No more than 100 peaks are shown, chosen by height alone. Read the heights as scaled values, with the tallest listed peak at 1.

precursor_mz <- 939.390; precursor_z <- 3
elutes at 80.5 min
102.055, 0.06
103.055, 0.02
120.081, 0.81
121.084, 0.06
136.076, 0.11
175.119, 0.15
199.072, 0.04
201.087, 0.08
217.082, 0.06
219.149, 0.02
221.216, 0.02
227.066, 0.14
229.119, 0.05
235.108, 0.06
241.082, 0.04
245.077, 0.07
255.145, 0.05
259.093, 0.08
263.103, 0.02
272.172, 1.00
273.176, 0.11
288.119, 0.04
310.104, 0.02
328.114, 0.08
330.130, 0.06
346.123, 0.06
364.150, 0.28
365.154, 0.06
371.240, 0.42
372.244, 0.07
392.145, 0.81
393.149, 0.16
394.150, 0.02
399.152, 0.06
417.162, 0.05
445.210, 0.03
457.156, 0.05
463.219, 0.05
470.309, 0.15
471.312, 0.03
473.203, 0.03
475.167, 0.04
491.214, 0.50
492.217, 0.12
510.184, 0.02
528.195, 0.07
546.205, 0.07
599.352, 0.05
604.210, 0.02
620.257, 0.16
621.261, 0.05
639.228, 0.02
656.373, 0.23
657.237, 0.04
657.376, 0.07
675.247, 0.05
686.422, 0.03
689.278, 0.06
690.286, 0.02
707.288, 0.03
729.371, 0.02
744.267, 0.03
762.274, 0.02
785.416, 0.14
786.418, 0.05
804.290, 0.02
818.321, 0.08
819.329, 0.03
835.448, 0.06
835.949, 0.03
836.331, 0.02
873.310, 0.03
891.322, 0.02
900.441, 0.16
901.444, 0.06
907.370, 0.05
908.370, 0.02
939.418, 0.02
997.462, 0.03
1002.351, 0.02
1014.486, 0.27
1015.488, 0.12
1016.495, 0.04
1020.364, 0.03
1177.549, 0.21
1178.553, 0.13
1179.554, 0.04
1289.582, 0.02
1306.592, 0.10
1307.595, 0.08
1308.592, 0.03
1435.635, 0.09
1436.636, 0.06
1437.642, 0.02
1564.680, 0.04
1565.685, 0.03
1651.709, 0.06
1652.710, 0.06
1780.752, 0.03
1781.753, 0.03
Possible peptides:
1. [+42.0106]-SDFVESEAEESEEEYNDEGEVVPR - 99%
Chemical formula: C117H170N28O53
Bond coverage: 22 of 23
Species: Homo sapiens
Fragment matches:
m/z 175.119: y1
m/z 272.172: y2
m/z 371.240: y3
m/z 470.309: y4
m/z 599.352: y5
m/z 656.373: y6
m/z 785.416: y7
m/z 900.441: y8
m/z 1014.486: y9
m/z 1177.549: y10
m/z 1306.592: y11
m/z 1435.635: y12
m/z 1564.680: y13
m/z 1651.709: y14
m/z 1780.752: y15
m/z 245.077: b2
m/z 392.145: b3
m/z 491.214: b4
m/z 620.257: b5
m/z 707.288: b6
m/z 836.331: b7
m/z 907.370: b8
m/z 255.145: y2-17
m/z 997.462: y9-17
m/z 227.066: b2-18
m/z 473.203: b4-18
m/z 689.278: b6-18
m/z 818.321: b7-18
m/z 102.055: a1
m/z 217.082: a2
m/z 364.150: a3
m/z 463.219: a4
m/z 201.087: int EA
m/z 229.119: int VE
m/z 235.108: int DF-28
m/z 241.082: int EE-18
m/z 259.093: int EE
m/z 263.103: int DF
m/z 288.119: int SEA
m/z 328.114: int ESE-18
m/z 330.130: int EAE
m/z 346.123: int ESE
m/z 417.162: int ESEA
m/z 475.167: int EESE
m/z 120.081: immonium F
m/z 136.076: immonium Y
m/z 121.084: immonium F isotope
m/z 273.176: y2 isotope
m/z 365.154: a3 isotope
m/z 372.244: y3 isotope
m/z 393.149: b3 isotope
m/z 394.150: b3 2nd isotope
m/z 471.312: y4 isotope
m/z 492.217: b4 isotope
m/z 621.261: b5 isotope
m/z 657.376: y6 isotope
m/z 690.286: b6-18 isotope
m/z 786.418: y7 isotope
m/z 819.329: b7-18 isotope
m/z 901.444: y8 isotope
m/z 908.370: b8 isotope
m/z 1015.488: y9 isotope
m/z 1016.495: y9 2nd isotope
m/z 1178.553: y10 isotope
m/z 1179.554: y10 2nd isotope
m/z 1307.595: y11 isotope
m/z 1308.592: y11 2nd isotope
m/z 1436.636: y12 isotope
m/z 1437.642: y12 2nd isotope
m/z 1565.685: y13 isotope
m/z 1652.710: y14 isotope
m/z 1781.753: y15 isotope

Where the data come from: Material from Homo sapiens was analysed. Sample conditions: material: bladder tissue; method: LC-MS/MS, Q Exactive HF. The protein sample was treated with trypsin for digestion. MS2 fragmentation method: HCD.